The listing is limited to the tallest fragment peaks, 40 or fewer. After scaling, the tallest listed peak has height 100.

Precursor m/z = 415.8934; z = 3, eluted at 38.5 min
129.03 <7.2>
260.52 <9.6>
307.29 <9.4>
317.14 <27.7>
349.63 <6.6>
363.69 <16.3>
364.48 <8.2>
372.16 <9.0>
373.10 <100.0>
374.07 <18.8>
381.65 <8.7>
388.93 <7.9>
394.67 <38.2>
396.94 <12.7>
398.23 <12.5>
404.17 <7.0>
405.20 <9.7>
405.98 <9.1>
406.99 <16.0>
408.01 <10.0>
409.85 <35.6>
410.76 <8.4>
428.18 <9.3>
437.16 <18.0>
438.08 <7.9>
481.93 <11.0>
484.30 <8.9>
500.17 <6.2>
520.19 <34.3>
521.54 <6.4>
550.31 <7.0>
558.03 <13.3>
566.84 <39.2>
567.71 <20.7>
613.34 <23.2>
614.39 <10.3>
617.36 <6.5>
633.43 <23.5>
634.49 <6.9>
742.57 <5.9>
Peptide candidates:
1. IKELELM[+15.9949]PEK (secure, 99%)
Calculated mass: 1244.6686 Da; Mass error: -8.2 ppm; Share of listed intensity explained: 62%; Bonds covered: 6 of 9; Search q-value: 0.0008; Neutral mass: 1244.658 Da; Residues whose order the peaks leave open: K2-L4, P8-E9
Ions assigned: y3 at 373.10 | y4 at 520.19 | y5 at 633.43 | y5++ at 317.14 | y6++ at 381.65 | y9++ at 566.84 | b4 at 484.30 | b5 at 613.34 | b5++ at 307.29 | b6++ at 363.69 | b7++ at 437.16 | b9++ at 550.31 | y1-H2O at 129.03 | b7-H2O++ at 428.18 | precursor-H2O+++ at 409.85 | y3 13C at 374.07 | b5 13C at 614.39 | y5 13C at 634.49

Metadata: Organism(s): Homo sapiens. Peptides were produced with trypsin as the protease. Mass spectrometer: LTQ Orbitrap Velos. Fragmentation method: CID. Fragment masses are of low resolution, good to about 0.5 m/z.